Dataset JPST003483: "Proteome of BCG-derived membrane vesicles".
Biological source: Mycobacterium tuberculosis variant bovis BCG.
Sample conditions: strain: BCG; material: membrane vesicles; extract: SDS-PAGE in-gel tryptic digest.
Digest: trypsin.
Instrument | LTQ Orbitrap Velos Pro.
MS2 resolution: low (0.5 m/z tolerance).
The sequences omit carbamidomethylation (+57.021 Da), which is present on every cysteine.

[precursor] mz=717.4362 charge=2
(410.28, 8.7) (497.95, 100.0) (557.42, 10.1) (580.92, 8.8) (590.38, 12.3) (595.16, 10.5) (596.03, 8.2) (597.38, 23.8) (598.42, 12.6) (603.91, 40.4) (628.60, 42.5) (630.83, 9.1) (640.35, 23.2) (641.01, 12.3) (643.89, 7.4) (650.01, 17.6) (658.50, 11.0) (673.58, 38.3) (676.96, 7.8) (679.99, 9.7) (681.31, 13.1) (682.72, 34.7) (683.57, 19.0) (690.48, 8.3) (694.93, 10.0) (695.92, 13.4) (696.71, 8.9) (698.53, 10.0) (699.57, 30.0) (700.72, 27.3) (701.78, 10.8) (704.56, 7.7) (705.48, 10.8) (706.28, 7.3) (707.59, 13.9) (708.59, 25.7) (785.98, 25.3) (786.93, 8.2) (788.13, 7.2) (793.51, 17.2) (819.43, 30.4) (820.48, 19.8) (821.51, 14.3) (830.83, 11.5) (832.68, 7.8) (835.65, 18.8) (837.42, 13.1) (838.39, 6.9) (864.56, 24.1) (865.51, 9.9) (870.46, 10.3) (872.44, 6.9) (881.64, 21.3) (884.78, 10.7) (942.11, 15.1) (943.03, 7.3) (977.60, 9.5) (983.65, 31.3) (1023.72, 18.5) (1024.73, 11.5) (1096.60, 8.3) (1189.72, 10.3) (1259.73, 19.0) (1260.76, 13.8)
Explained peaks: 597.38 [y5+], 881.64 [y8+], 497.95 [y9++], 603.91 [y11++], 681.31 [b7+], 837.42 [b8+], 1259.73 [b12+], 793.51 [y7-NH3+], 864.56 [y8-NH3+], 977.60 [y9-NH3+], 1189.72 [y11-NH3+], 819.43 [b8-H2O+], 708.59 [precursor-H2O++], 820.48 [b8-H2O+ iso1], 838.39 [b8+ iso1], 865.51 [y8-NH3+ iso1], 1260.76 [b12+ iso1]
Matches:
  INPDLAGRPVLIR - 99%
Mods: none
Chemical formula: C64H112N20O17
Error: +4.5 ppm
Protein: Arylsulfatase AtsD (atsD, A0A2I7W4C5)
Protein positions: 585-597
Species: Mycobacterium tuberculosis